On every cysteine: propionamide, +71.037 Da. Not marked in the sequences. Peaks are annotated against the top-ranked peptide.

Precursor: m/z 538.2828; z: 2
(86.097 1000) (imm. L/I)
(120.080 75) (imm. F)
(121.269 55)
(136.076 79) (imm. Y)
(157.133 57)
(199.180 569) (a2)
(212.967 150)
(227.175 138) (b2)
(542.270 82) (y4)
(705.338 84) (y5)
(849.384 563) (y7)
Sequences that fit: {"LLGSYYGFR": "90%"}
Mods: none
Formula: C52H74N12O13
Theoretical neutral mass: 1074.5498 Da
Precursor mass error: +1.1 ppm
Share of listed intensity explained: 91%
Bonds covered: 3 of 8
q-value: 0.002
Protein: Mitochondrial coenzyme A transporter SLC25A42 (SLC25A42, E1B8B9)
Protein positions: 117-125
Species: Bos taurus

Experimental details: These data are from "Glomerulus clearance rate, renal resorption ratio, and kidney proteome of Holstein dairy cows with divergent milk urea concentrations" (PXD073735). The sample derives from Bos taurus. Enzymatic digestion was performed using trypsin. Instrument: Q Exactive HF.